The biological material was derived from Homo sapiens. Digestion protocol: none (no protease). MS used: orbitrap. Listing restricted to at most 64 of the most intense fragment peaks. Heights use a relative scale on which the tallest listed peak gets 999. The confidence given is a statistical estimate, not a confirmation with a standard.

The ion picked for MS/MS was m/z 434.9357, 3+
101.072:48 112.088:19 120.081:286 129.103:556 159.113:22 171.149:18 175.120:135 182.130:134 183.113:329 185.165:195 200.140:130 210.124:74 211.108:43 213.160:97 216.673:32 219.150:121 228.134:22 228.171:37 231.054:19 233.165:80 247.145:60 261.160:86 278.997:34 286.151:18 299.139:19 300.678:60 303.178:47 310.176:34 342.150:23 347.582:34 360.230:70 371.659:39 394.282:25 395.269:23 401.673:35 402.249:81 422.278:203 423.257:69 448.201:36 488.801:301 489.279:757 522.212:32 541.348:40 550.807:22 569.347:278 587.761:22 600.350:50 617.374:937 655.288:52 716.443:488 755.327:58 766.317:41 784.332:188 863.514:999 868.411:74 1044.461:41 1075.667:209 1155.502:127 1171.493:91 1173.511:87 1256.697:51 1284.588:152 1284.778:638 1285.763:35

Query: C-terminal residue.
Arginine, i.e. R.

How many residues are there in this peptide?
Its length is 11 residues.

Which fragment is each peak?
175.12 y(1)
303.18 y(2)
402.25 y(3)
489.28 y(4)
617.37 y(5)
716.44 y(6)
863.51 y(7)
488.80 y(8)++
1075.67 y(9)
228.13 b(2)
286.15 y(2)-NH3
600.35 y(5)-NH3
300.68 y(5)-NH3++
210.12 b(2)-H2O
211.11 b(2)-NH3
310.18 b(3)-NH3
422.28 b(4)-H2O
423.26 b(4)-NH3
569.35 b(5)-H2O
101.07 a(1)
200.14 a(2)
185.17 int(VI-CO)
213.16 int(VI)
219.15 int(FV-CO)
228.17 int(VK)
233.17 int(IF-CO)
247.15 int(FV)
261.16 int(IF)
360.23 int(VIF)
112.09 imm. R-NH3
120.08 imm. F

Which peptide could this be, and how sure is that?
QVVIFVKSVQR (almost certain, 99%)

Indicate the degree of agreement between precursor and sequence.
Calculated m/z: 434.9346; error: +2.5 ppm.